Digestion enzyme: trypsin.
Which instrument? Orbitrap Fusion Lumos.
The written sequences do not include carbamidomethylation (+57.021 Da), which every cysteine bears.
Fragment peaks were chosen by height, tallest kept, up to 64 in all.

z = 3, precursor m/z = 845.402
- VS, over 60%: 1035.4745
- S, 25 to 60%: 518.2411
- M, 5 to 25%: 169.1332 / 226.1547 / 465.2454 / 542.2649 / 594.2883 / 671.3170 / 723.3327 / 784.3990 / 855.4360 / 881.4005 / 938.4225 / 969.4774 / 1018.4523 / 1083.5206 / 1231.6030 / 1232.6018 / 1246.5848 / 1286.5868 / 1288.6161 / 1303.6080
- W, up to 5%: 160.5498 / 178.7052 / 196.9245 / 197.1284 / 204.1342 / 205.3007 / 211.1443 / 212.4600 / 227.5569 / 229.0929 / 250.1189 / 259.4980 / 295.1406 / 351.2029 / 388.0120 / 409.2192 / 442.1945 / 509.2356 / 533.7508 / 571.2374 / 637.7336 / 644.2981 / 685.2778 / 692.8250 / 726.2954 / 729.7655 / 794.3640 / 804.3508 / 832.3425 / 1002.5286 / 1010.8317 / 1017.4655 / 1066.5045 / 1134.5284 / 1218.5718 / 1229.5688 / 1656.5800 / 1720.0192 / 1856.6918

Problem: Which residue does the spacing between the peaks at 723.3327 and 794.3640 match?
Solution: The two peaks differ by 71.0313; this matches alanine (A), residue mass 71.0371.

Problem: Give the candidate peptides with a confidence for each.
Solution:
1. GITHFDLANNYGPVPGSAEENFGK, 0.99

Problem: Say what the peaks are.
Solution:
  204.1342 y2+
  351.2029 y3+
  465.2454 y4+
  594.2883 y5+
  723.3327 y6+
  794.3640 y7+
  881.4005 y8+
  938.4225 y9+
  1035.4745 y10+
  518.2411 y10++
  1231.6030 y12+
  1288.6161 y13+
  409.2192 b4+
  671.3170 b6+
  784.3990 b7+
  855.4360 b8+
  969.4774 b9+
  1083.5206 b10+
  542.2649 b10++
  1246.5848 b11+
  1303.6080 b12+
  1017.4655 y10-H2O+
  1018.4523 y10-NH3+
  509.2356 y10-H2O++
  1066.5045 b10-NH3+
  533.7508 b10-NH3++
  1229.5688 b11-NH3+
  1286.5868 b12-NH3+
  169.1332 internal-PV-CO
  197.1284 internal-PV
  229.0929 internal-NN
  442.1945 internal-PGSAE
  571.2374 internal-PGSAEE
  1232.6018 y12+ M+1

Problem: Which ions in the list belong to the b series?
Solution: b4, b6, b7, b8, b9, b10, b11 and b12.

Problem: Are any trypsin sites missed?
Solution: No, none.

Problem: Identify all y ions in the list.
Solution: y2, y3, y4, y5, y6, y7, y8, y9, y10, y12 and y13.